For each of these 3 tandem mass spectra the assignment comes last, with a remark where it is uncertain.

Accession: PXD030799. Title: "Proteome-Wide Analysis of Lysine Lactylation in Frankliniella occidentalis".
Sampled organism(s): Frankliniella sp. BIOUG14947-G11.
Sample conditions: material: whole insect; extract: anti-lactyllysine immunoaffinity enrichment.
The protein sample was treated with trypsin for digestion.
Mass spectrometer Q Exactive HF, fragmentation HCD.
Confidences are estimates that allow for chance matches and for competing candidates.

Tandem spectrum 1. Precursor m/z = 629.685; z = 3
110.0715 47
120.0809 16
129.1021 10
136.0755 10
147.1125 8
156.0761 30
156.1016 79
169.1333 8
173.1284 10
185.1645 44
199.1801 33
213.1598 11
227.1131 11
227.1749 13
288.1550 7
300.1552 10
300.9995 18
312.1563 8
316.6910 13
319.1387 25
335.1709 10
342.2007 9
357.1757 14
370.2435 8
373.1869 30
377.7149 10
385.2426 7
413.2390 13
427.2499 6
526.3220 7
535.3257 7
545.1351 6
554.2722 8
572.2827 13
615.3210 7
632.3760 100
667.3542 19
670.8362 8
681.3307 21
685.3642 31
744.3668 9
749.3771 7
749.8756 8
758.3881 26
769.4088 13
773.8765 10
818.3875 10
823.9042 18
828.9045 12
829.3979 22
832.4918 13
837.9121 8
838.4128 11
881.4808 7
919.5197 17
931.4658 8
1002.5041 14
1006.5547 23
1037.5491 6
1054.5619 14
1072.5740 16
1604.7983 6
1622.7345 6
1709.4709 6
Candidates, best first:
  LSFHSLPVSSK(lac)PFQIK (leaning, 75%)
  another sequence or form (doubtful, 25%)
Annotation:
110.0715 47 H immonium
120.0809 16 F immonium
129.1021 10 y1-18
136.0755 10 unassigned
147.1125 8 y1
156.0761 30 unassigned
156.1016 79 unassigned
169.1333 8 unassigned
173.1284 10 a2
185.1645 44 unassigned
199.1801 33 unassigned
213.1598 11 unassigned
227.1131 11 unassigned
227.1749 13 unassigned
288.1550 7 unassigned
300.1552 10 unassigned
300.9995 18 unassigned
312.1563 8 unassigned
316.6910 13 y5^2
319.1387 25 unassigned
335.1709 10 unassigned
342.2007 9 unassigned
357.1757 14 unassigned
370.2435 8 y3-18
373.1869 30 int PFQ
377.7149 10 unassigned
385.2426 7 unassigned
413.2390 13 unassigned
427.2499 6 unassigned
526.3220 7 unassigned
535.3257 7 y4
545.1351 6 unassigned
554.2722 8 b5-18
572.2827 13 b5
615.3210 7 unassigned
632.3760 100 y5
667.3542 19 b6-18
670.8362 8 unassigned
681.3307 21 unassigned
685.3642 31 b6
744.3668 9 unassigned
749.3771 7 unassigned
749.8756 8 unassigned
758.3881 26 unassigned
769.4088 13 unassigned
773.8765 10 unassigned
818.3875 10 unassigned
823.9042 18 unassigned
828.9045 12 unassigned
829.3979 22 unassigned
832.4918 13 y6
837.9121 8 unassigned
838.4128 11 unassigned
881.4808 7 b8
919.5197 17 y7
931.4658 8 unassigned
1002.5041 14 unassigned
1006.5547 23 y8
1037.5491 6 b10-18
1054.5619 14 unassigned
1072.5740 16 unassigned
1604.7983 6 unassigned
1622.7345 6 unassigned
1709.4709 6 unassigned

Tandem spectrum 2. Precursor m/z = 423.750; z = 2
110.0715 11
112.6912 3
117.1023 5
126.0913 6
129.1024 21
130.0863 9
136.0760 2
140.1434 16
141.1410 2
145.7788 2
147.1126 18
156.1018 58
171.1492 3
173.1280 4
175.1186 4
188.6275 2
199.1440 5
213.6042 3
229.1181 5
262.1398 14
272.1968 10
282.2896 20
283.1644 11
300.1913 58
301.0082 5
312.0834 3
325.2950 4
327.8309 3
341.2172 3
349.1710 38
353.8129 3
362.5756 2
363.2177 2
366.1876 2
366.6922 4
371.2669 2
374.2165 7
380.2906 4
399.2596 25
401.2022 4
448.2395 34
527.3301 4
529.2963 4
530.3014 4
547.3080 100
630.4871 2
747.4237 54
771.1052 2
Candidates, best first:
  VK(lac)VVSDK (leaning, 75%)
  another sequence or form (doubtful, 25%)
Annotation:
110.0715 11 unassigned
112.6912 3 unassigned
117.1023 5 unassigned
126.0913 6 unassigned
129.1024 21 y1-18
130.0863 9 y1-17
136.0760 2 unassigned
140.1434 16 unassigned
141.1410 2 unassigned
145.7788 2 unassigned
147.1126 18 y1
156.1018 58 unassigned
171.1492 3 int VV-28
173.1280 4 unassigned
175.1186 4 unassigned
188.6275 2 unassigned
199.1440 5 int VV
213.6042 3 unassigned
229.1181 5 unassigned
262.1398 14 y2
272.1968 10 a2
282.2896 20 unassigned
283.1644 11 b2-17
300.1913 58 b2
301.0082 5 unassigned
312.0834 3 unassigned
325.2950 4 unassigned
327.8309 3 unassigned
341.2172 3 unassigned
349.1710 38 y3
353.8129 3 unassigned
362.5756 2 unassigned
363.2177 2 unassigned
366.1876 2 unassigned
366.6922 4 unassigned
371.2669 2 a3
374.2165 7 y6^2
380.2906 4 unassigned
399.2596 25 b3
401.2022 4 int VVSD
448.2395 34 y4
527.3301 4 unassigned
529.2963 4 y5-18
530.3014 4 unassigned
547.3080 100 y5
630.4871 2 unassigned
747.4237 54 y6
771.1052 2 unassigned

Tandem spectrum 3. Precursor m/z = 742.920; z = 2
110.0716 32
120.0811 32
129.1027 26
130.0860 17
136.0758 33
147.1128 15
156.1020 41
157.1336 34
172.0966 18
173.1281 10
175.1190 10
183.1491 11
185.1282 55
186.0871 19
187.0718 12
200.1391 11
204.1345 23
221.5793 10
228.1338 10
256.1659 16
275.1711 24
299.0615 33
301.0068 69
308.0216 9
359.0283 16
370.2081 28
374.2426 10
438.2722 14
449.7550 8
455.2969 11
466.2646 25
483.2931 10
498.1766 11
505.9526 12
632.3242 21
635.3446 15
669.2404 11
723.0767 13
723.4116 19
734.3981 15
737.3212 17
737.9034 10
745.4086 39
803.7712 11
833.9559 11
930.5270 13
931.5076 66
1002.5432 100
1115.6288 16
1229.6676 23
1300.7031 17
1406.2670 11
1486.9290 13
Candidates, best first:
  LAANLAK(cm)LEEVAGK (leaning, 75%)
  another sequence or form (doubtful, 25%)
Annotation:
110.0716 32 unassigned
120.0811 32 unassigned
129.1027 26 y1-18
130.0860 17 y1-17
136.0758 33 unassigned
147.1128 15 y1
156.1020 41 unassigned
157.1336 34 a2
172.0966 18 unassigned
173.1281 10 unassigned
175.1190 10 unassigned
183.1491 11 unassigned
185.1282 55 b2
186.0871 19 int AN
187.0718 12 unassigned
200.1391 11 int NL-28
204.1345 23 y2
221.5793 10 unassigned
228.1338 10 int NL
256.1659 16 b3
275.1711 24 y3
299.0615 33 unassigned
301.0068 69 unassigned
308.0216 9 unassigned
359.0283 16 unassigned
370.2081 28 b4
374.2426 10 y4
438.2722 14 unassigned
449.7550 8 unassigned
455.2969 11 a5
466.2646 25 unassigned
483.2931 10 b5
498.1766 11 unassigned
505.9526 12 unassigned
632.3242 21 y6
635.3446 15 unassigned
669.2404 11 unassigned
723.0767 13 unassigned
723.4116 19 unassigned
734.3981 15 precursor-17^2
737.3212 17 unassigned
737.9034 10 unassigned
745.4086 39 y7
803.7712 11 unassigned
833.9559 11 unassigned
930.5270 13 unassigned
931.5076 66 y8
1002.5432 100 y9
1115.6288 16 y10
1229.6676 23 y11
1300.7031 17 y12
1406.2670 11 unassigned
1486.9290 13 unassigned